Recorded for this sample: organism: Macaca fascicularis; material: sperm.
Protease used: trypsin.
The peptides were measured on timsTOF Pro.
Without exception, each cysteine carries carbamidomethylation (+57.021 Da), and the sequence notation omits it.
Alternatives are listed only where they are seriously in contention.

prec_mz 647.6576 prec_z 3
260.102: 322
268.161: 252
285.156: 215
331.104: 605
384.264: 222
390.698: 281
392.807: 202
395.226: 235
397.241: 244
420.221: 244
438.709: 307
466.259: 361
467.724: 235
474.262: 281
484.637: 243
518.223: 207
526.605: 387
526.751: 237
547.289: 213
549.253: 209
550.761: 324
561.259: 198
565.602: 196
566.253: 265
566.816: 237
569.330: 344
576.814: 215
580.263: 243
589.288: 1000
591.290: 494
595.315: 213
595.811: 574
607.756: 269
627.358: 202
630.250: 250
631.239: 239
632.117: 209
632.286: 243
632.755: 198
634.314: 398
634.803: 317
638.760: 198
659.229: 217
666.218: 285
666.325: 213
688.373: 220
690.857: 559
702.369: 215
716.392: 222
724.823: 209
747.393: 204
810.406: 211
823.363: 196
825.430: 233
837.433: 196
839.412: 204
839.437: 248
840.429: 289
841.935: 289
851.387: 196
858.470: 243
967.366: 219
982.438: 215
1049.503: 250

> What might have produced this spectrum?
VCSTLLGLEEHLN[+0.9840]ALDR
Confidence: confident
Also possible: none

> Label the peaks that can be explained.
260.102 b2 | 420.221 y7^2 | 474.262 y4 | 549.253 y9^2 | 561.259 b5 | 589.288 y5 | 634.314 y11^2 | 690.857 y12^2 | 702.369 y6 | 747.393 y13^2 | 839.437 y7